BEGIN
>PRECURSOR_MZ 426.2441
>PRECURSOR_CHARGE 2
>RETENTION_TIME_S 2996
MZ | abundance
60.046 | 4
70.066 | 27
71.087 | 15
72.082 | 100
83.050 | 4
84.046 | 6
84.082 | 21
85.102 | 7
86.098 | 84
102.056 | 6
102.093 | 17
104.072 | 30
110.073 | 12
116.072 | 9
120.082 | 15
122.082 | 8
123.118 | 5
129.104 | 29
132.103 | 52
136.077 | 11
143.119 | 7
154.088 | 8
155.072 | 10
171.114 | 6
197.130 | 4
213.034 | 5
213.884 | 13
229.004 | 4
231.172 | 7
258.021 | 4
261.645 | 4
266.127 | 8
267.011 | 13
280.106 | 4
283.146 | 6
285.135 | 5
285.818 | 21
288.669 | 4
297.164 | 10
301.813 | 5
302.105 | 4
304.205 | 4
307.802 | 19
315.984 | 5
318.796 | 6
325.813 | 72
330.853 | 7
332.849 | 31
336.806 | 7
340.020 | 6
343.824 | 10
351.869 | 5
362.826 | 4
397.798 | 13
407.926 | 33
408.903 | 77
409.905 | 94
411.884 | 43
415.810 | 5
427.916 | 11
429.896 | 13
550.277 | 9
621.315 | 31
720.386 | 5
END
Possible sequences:
1. GAHQGVAVL (0.98)
Modified residues: none; Calculated mass: 850.4661 Da; Explained intensity: 28%; Cleavages seen: 4 of 8; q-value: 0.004; Source protein: 26S proteasome non-ATPase regulatory subunit 2 (PSMD2, Q13200); Position in protein: 647-655; Species: Homo sapiens; Measured neutral mass: 850.474 Da; Order not shown by the fragments: G1-H3, Q4-V6
What each peak is: 132.10 (y1); 231.17 (y2); 266.13 (b3); 550.28 (b6); 621.32 (b7); 720.39 (b8); 72.08 (immonium V); 84.05 (immonium Q-17); 86.10 (immonium L/I); 110.07 (immonium H)

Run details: Source organism: Homo sapiens. The sample: strain: HAP1; material: cultured cells; extract: HLA class I immunopeptides (W6/32 immunoprecipitation). Protease treatment was omitted before the peptides were measured. Acquisition details: instrument Q Exactive HF, fragmentation HCD.